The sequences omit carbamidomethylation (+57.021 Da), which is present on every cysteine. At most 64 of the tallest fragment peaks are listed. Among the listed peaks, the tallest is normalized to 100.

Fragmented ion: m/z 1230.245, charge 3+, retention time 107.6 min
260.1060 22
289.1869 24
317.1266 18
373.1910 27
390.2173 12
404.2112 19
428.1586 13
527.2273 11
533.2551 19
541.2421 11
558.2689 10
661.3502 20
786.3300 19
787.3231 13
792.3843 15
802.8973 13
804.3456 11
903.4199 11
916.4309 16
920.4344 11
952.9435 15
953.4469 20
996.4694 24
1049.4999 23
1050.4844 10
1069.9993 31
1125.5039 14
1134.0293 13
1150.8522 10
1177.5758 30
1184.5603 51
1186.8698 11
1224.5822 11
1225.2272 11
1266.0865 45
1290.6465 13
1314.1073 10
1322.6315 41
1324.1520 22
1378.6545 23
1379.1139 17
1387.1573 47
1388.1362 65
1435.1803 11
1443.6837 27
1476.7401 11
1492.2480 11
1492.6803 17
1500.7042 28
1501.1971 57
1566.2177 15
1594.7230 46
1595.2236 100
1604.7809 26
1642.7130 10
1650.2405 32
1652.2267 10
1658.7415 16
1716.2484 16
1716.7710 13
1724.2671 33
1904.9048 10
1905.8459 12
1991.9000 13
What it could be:
* LQMQGMNLELYTQFSGQDENALKEQMKEDAAK | 99%
Modified residues: none
Theoretical neutral mass: 3687.7219 Da
Intensity explained: 78%
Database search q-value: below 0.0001
Protein's organism: Bacillus atrophaeus
Neutral mass: 3687.713 Da
Residues whose order the peaks leave open: L1-Q2, G16-D18, E19-A21, A30-K32
Peaks accounted for:
260.1060 22 internal QM
289.1869 24 y3
317.1266 18 internal MQG
373.1910 27 b3
390.2173 12 none
404.2112 19 y4
428.1586 13 none
527.2273 11 none
533.2551 19 y5
541.2421 11 b5-NH3
558.2689 10 b5
661.3502 20 y6
786.3300 19 b7-NH3
787.3231 13 none
792.3843 15 y7
802.8973 13 y14²⁺
804.3456 11 none
903.4199 11 y8-NH3
916.4309 16 b8
920.4344 11 y8
952.9435 15 y17²⁺
953.4469 20 y17²⁺ isotope
996.4694 24 y18²⁺
1049.4999 23 y9
1050.4844 10 none
1069.9993 31 y19²⁺
1125.5039 14 y20-NH3²⁺
1134.0293 13 y20²⁺
1150.8522 10 none
1177.5758 30 y10
1184.5603 51 y21²⁺
1186.8698 11 none
1224.5822 11 parent-NH3³⁺
1225.2272 11 none
1266.0865 45 y22²⁺
1290.6465 13 y11
1314.1073 10 y23-NH3²⁺
1322.6315 41 y23²⁺
1324.1520 22 none
1378.6545 23 y24-NH3²⁺
1379.1139 17 none
1387.1573 47 y24²⁺
1388.1362 65 none
1435.1803 11 y25-NH3²⁺
1443.6837 27 y25²⁺
1476.7401 11 none
1492.2480 11 none
1492.6803 17 none
1500.7042 28 y26²⁺
1501.1971 57 y26²⁺ isotope
1566.2177 15 y27²⁺
1594.7230 46 y28²⁺
1595.2236 100 y28²⁺ isotope
1604.7809 26 y14
1642.7130 10 none
1650.2405 32 y29-NH3²⁺
1652.2267 10 none
1658.7415 16 y29²⁺
1716.2484 16 none
1716.7710 13 none
1724.2671 33 y30²⁺
1904.9048 10 y17
1905.8459 12 none
1991.9000 13 y18

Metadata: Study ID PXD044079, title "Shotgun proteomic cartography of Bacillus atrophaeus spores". The sample analysed here came from Bacillus atrophaeus ATCC 9372. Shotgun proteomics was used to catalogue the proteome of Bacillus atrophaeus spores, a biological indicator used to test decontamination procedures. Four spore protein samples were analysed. Sample details: strain: ATCC 9372; material: spores; extract: SDS-PAGE single band, trypsin digest. Digestion of the proteins employed trypsin. Instrument | Q Exactive HF.